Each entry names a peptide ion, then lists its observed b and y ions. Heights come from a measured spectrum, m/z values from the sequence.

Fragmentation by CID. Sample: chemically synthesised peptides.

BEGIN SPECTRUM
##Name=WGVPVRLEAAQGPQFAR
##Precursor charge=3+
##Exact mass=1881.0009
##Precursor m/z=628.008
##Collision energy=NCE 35
# Peak m/z	RA	Ion
770.4232	100	y14^2
818.9333	81	b15^2
604.3328	22	b11^2
675.3573	19	y6
618.3358	18	y5
343.1765	15	b3
244.1080	12	b2
819.9573	8	y15^2
848.4681	7	y16^2
540.3035	6	b10^2
803.4158	6	y7
338.1823	4	y6^2
393.2245	4	y3
309.6715	3	y5^2
402.2116	3	y7^2
504.7849	2	b9^2
539.2977	2	b5
745.3992	2	b14^2
854.4519	2	b16^2
1079.5996	2	b10
246.1561	1	y2
437.7301	1	y8^2
469.2664	1	b8^2
473.2487	1	y9^2
695.3987	1	b6
874.4530	1	y8
945.4901	1	y9
1008.5625	1	b9
END SPECTRUM

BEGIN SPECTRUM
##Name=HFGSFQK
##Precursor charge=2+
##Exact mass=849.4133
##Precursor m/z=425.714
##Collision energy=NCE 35
# Peak m/z	RA	Ion
566.2933	100	y5
713.3617	75	y6
285.1346	65	b2
704.3151	38	b6
576.2565	17	b5
147.1128	8	y1
275.1714	4	y2
509.2718	4	y4
429.1881	2	b4
342.1561	1	b3
END SPECTRUM

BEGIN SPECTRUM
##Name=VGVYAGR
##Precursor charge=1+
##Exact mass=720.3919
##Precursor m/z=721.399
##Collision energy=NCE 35
# Peak m/z	RA	Ion
622.3307	100	y6
490.2660	25	b5
419.2289	24	b4
256.1656	22	b3
547.2875	18	b6
466.2408	14	y4
565.3093	14	y5
303.1775	12	y3
END SPECTRUM

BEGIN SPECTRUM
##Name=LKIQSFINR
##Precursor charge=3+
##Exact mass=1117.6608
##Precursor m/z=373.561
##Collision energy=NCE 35
# Peak m/z	RA	Ion
402.2459	100	y3
503.2956	50	y8^2
289.1619	49	y2
439.2481	24	y7^2
242.1863	22	b2
275.1608	14	y4^2
549.3143	14	y4
359.2183	11	b6^2
201.6266	10	y3^2
636.3464	10	y5
717.4294	10	b6
355.2704	8	b3
285.6841	7	b5^2
570.3610	7	b5
318.6768	6	y5^2
483.3289	6	b4
415.7604	5	b7^2
175.1190	4	y1
END SPECTRUM

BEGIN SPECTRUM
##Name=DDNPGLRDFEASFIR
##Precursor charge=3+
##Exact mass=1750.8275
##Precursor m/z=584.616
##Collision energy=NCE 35
# Peak m/z	RA	Ion
704.3726	100	y12^2
593.3406	29	y5
761.3940	25	y13^2
570.7935	22	y9^2
522.3035	19	y4
615.7729	19	b11^2
722.3832	15	y6
435.2714	11	y3
515.7331	9	b9^2
659.2889	9	b12^2
655.8462	8	y11^2
345.1041	6	b3
627.3355	5	y10^2
231.0612	4	b2
288.2030	4	y2
442.1569	3	b4
492.7429	3	y8^2
612.2624	2	b6
732.8231	2	b13^2
768.3635	2	b7
789.3652	2	b14^2
883.3904	2	b8
1030.4589	2	b9
361.6952	1	y6^2
384.6854	1	b7^2
499.1783	1	b5
869.4516	1	y7
984.4785	1	y8
END SPECTRUM